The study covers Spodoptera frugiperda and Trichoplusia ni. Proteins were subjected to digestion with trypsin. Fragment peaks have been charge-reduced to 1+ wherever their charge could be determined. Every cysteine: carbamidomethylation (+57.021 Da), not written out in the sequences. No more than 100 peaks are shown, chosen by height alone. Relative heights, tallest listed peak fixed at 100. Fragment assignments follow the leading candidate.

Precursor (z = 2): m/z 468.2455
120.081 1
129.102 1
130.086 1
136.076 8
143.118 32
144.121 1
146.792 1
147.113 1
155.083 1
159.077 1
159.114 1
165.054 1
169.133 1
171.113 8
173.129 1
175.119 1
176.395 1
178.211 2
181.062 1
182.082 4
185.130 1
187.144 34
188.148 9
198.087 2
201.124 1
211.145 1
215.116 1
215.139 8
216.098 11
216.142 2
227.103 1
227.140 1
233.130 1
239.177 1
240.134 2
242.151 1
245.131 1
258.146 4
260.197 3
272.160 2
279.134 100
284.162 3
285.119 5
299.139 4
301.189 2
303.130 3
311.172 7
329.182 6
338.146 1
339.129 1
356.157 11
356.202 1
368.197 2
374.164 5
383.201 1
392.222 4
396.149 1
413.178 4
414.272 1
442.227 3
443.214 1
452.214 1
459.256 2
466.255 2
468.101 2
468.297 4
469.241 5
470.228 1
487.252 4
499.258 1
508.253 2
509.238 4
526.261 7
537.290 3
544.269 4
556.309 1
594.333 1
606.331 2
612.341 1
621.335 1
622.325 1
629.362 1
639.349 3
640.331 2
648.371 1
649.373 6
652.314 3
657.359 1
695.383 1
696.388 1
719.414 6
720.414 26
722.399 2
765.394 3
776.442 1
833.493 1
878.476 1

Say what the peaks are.
182.082 -> y1, 279.134 -> y2, 392.222 -> y3, 765.394 -> y7, 878.476 -> y8, 171.113 -> b2, 258.146 -> b3, 544.269 -> b6, 657.359 -> b7, 240.134 -> b3-H2O, 368.197 -> b4-H2O, 526.261 -> b6-H2O, 639.349 -> b7-H2O, 640.331 -> b7-NH3, 143.118 -> a2, 629.362 -> a7, 159.077 -> int SA, 173.129 -> int IS-CO, 185.130 -> int AL, 198.087 -> int SQ-H2O, 201.124 -> int IS, 211.145 -> int LP, 216.098 -> int SQ, 272.160 -> int SAL, 285.119 -> int SQS-H2O, 303.130 -> int SQS, 311.172 -> int ISQ-H2O, 329.182 -> int ISQ, 136.076 -> Y immonium, 144.121 -> a2 M+1

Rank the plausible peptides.
GISQSALPY (prob. 0.98)